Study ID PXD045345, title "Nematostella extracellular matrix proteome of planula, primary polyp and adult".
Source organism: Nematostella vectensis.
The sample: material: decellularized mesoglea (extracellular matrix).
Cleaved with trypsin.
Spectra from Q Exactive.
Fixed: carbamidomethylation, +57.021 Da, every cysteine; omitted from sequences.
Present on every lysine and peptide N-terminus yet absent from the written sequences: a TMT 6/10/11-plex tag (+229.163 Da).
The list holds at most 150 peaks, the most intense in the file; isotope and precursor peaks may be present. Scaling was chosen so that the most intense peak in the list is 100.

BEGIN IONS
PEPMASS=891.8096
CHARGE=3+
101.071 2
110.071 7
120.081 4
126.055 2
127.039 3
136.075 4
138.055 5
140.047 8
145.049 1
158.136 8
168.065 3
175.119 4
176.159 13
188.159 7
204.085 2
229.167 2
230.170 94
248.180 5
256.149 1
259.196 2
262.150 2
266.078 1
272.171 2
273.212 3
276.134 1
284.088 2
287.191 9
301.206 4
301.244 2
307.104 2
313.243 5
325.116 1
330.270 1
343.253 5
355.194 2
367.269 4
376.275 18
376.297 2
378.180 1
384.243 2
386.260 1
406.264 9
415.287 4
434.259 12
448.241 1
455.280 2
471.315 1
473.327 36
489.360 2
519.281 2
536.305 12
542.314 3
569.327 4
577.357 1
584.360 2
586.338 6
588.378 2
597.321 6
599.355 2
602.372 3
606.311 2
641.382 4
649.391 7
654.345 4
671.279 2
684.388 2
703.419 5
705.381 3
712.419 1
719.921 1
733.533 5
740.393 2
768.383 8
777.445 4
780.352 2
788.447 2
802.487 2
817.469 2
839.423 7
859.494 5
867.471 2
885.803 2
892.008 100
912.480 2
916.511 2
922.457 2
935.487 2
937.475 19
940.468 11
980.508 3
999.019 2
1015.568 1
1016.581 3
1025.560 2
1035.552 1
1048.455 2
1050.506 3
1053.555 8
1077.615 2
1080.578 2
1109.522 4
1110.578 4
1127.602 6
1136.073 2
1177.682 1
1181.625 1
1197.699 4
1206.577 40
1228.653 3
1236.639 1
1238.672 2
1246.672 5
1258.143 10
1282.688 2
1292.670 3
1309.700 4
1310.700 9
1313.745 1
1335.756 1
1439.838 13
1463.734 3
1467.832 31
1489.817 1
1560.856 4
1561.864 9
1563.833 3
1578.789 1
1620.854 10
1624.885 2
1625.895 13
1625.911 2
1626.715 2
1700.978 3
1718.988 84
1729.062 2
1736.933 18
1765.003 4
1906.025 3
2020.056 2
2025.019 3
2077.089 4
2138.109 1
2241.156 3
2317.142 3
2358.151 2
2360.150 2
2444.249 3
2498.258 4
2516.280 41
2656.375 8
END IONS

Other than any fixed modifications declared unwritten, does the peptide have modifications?
No reportable modification.

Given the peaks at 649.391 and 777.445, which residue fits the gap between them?
The match is glutamine (Q): gap 128.054, residue mass 128.059.

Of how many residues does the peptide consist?
Its length is 18 residues.

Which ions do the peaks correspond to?
230.170 -> cleaved tag | 1206.577 -> y8 | 1467.832 -> b10 | 937.475 -> y5 | 376.275 -> y1 | 1736.933 -> b13 | 1439.838 -> a10 | 536.305 -> y2 | 434.259 -> b2 | 940.468 -> b7 | 1620.854 -> y10 | 406.264 -> a2 | 287.191 -> b1 | 1053.555 -> b8 | 768.383 -> b5 | 649.391 -> y3 | 839.423 -> b6 | 597.321 -> b3 | 136.075 -> imm(Y) | 1110.578 -> b9 | 2077.089 -> y15 | 569.327 -> a3 | 1109.522 -> y7 | 654.345 -> b4 | 120.081 -> imm(F) | 777.445 -> y4 | 1563.833 -> y9 | 2025.019 -> b15 | 1906.025 -> y13 | 101.071 -> imm(Q) | 885.803 -> p-18^3+ | 867.471 -> y11^2+ | 1025.560 -> a8 | 519.281 -> y2-17 | 259.196 -> a1 | 912.480 -> a7 | 671.279 -> PGDCQL internal | 740.393 -> a5 | 2020.056 -> y14 | 922.457 -> b7-18 | 1035.552 -> b8-18 | 2138.109 -> b16

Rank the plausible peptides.
GFYGNATIGKPGDCQLCK (near certain)